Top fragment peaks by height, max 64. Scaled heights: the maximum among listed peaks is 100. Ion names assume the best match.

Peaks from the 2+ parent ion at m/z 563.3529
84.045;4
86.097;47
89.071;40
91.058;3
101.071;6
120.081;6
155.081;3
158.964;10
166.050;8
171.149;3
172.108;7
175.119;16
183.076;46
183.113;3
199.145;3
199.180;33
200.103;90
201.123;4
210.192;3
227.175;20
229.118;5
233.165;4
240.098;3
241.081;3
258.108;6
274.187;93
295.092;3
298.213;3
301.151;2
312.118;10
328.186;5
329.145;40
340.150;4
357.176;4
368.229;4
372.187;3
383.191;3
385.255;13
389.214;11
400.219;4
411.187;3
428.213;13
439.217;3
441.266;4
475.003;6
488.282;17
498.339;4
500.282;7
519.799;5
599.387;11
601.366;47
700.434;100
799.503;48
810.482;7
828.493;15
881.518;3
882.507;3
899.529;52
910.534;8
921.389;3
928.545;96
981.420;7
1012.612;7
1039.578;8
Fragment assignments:
175.119	y(1) +R
385.255	y(3) +PI
498.339	y(4) +L
599.387	y(5) +T
700.434	y(6) +T
828.493	y(7) +Q
899.529	y(8) +A
1012.612	y(9) +L
227.175	b(2) +IL
298.213	b(3) +A
368.229	y(3)-NH3
810.482	y(7)-H2O
881.518	y(8)-H2O
882.507	y(8)-NH3
441.266	y(8)-H2O++
199.180	a(2)
301.151	AQT internal
84.045	Imm-Q-NH3
86.097	Imm-L/I
101.071	Imm-Q
Possible peptides: {"ILAQTTLPIR": "confident, 99%"}
Mods: none | Molecular formula: C51H92N14O14 | Calculated monoisotopic mass: 1124.6917 Da | Intensity explained: 34% | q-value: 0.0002 | Protein's organism: Nitrososphaera viennensis | Neutral mass: 1124.691 Da | Residues the ladder does not order: P8-I9

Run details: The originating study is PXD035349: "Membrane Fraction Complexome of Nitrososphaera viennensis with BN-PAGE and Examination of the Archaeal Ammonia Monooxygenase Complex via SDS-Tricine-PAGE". Biological source: Nitrososphaera viennensis EN76. Protein digestion was performed with trypsin. MS/MS acquired on Q Exactive HF. The software merged each recognised isotope cluster into one peak at charge 1.